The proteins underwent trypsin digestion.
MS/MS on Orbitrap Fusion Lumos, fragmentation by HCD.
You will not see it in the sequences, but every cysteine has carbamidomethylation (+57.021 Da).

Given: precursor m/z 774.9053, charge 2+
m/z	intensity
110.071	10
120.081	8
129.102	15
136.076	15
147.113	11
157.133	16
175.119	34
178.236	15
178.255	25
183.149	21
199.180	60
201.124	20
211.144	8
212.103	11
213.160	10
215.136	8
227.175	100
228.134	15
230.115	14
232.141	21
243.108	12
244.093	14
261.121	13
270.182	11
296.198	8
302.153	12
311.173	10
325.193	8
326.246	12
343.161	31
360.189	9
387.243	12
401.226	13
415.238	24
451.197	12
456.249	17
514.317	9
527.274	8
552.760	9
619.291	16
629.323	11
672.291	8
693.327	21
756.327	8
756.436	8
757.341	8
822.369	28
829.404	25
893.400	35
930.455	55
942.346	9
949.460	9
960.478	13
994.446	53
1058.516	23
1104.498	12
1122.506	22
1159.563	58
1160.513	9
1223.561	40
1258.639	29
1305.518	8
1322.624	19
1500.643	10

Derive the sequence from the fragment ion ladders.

Precursor neutral mass is 1547.796 Da (m/z 774.9053, charge state 2+).

We read the y series from the C-terminus, starting from water plus a proton (19.018):
y1 175.119: +156.101 = R
y3 451.197: +276.078 = possibly E + M(+15.99) (order not shown)
y5 693.327: +242.130 = possibly E + L/I, or K + N (order not shown)
y6 822.369: +129.042 = E
y7 893.400: +71.031 = A
y8 994.446: +101.046 = T
y9 1122.506: +128.060 = Q
y10 1223.561: +101.055 = T
y11 1322.624: +99.063 = V
The whole peptide (MH+) lies 226.18 above the last y ion, matching tentatively L/I + L/I

b ions in order from the N-terminus, measured from a proton (1.007):
b2 227.175: +226.168 = tentatively L/I + L/I
b3 326.246: +99.071 = V

Combined: [226.168]VTQTAE[242.130][276.078]R. These steps give only the mass of each gap.

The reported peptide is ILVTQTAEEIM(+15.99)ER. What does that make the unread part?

226.168 = IL (calculated 226.168)
242.130 = EI (calculated 242.127)
276.078 = M(+15.99)E (calculated 276.078)
Peptide mass: 1547.787 Da (calculated).

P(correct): 0.99
Identified fragments: 175.119 (y1) | 199.180 (a2) | 227.175 (b2) | 326.246 (b3) | 451.197 (y3) | 552.760 (y9-H2O 2+) | 629.323 (y5-CH4SO) | 693.327 (y5) | 822.369 (y6) | 829.404 (y7-CH4SO) | 893.400 (y7) | 930.455 (y8-CH4SO) | 994.446 (y8) | 1058.516 (y9-CH4SO) | 1104.498 (y9-H2O) | 1122.506 (y9) | 1159.563 (y10-CH4SO) | 1223.561 (y10) | 1322.624 (y11)